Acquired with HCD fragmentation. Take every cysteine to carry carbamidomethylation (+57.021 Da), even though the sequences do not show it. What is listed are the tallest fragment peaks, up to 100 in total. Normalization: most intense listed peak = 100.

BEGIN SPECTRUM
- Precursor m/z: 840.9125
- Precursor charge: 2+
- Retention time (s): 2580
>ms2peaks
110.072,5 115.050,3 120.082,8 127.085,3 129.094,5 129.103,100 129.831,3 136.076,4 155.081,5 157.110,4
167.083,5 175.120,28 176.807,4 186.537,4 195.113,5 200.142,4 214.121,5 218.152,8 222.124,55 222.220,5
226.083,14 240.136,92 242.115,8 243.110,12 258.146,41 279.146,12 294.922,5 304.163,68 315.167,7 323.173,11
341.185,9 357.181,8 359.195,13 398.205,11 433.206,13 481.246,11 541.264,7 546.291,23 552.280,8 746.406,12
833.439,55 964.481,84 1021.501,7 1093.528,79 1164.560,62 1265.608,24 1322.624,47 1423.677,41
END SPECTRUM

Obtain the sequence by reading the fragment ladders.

The precursor's neutral mass is 1679.810 Da, given m/z 840.9125 and charge 2+.

For the y series, read from the C-terminus and start from water plus a proton (19.018):
y1 175.120: +156.102 = R
y2 304.163: +129.043 = E
y3 433.206: +129.043 = E
y4 546.291: +113.085 = L/I
y6 746.406: +200.115 = a gap, perhaps L/I + S, or T + V
y7 833.439: +87.033 = S
y8 964.481: +131.042 = M
y9 1093.528: +129.047 = E
y10 1164.560: +71.032 = A
y11 1265.608: +101.048 = T
y12 1322.624: +57.016 = G
y13 1423.677: +101.053 = T
Taking the last y ion from MH+ leaves 257.14 = a gap, perhaps E + K, or R + T

From a start of one proton (1.007), the b ions read from the N-terminal end:
b2 258.146: +257.139 = a gap, perhaps E + K, or R + T
b3 359.195: +101.049 = T

These singly charged ions give only part of the sequence: {257.139}TGTAEMS{200.115}LEER. Read L as L or I.

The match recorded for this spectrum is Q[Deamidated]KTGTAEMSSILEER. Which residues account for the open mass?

257.139 = Q[Deamidated]K (calculated 257.138)
200.115 = SI (calculated 200.116)
Calculated mass 1679.804 Da; observed 1679.810 Da.

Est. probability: 0.99
Interpreted peaks: 157.110: y1-H2O | 175.120: y1 | 240.136: b2-H2O | 258.146: b2 | 304.163: y2 | 341.185: b3-H2O | 359.195: b3 | 398.205: b4-H2O | 433.206: y3 | 546.291: y4 | 746.406: y6 | 833.439: y7 | 964.481: y8 | 1093.528: y9 | 1164.560: y10 | 1265.608: y11 | 1322.624: y12 | 1423.677: y13